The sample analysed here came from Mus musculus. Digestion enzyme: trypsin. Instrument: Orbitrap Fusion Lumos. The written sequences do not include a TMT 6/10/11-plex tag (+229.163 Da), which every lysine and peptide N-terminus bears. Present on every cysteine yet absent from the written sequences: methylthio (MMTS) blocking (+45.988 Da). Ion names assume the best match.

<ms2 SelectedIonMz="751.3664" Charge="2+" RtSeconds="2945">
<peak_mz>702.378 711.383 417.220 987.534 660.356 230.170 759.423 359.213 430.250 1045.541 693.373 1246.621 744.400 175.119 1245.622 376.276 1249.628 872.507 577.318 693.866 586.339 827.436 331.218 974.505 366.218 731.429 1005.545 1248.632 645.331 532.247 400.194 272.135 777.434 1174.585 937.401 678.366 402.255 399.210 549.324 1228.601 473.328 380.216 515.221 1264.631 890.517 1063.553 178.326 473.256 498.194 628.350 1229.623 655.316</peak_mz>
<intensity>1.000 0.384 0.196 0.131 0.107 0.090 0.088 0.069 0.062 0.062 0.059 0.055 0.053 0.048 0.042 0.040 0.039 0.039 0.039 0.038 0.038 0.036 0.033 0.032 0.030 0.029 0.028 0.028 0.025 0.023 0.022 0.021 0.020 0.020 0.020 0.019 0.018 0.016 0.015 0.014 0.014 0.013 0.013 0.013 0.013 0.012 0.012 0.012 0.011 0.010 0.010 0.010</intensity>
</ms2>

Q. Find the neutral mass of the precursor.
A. Taking the proton mass 1.00728 off the m/z and then multiplying by 2 gives 1500.718 Da.

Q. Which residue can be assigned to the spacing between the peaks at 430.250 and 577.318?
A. Gap of 147.068 observed, consistent with residue mass 147.068 for phenylalanine (F).

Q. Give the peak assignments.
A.
  175.119 y1+
  230.170 tag ion
  272.135 y2-NH3+
  331.218 a1+
  359.213 b1+
  399.210 y3-H2O+
  400.194 y3-NH3+
  402.255 a2+
  417.220 y3+
  430.250 b2+
  515.221 y4-NH3+
  532.247 y4+
  549.324 a3+
  577.318 b3+
  645.331 y5+
  660.356 b4-H3PO4+
  702.378 prec-H3PO4++
  744.400 y6+
  759.423 b5-H3PO4+
  827.436 y7-H3PO4+
  872.507 b6-H3PO4+
  974.505 y8-H3PO4+
  987.534 b7-H3PO4+
  1045.541 y9-H3PO4+

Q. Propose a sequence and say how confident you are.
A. EAFT[Phospho]VIDQNR - 99%

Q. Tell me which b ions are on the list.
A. b1, b2 and b3.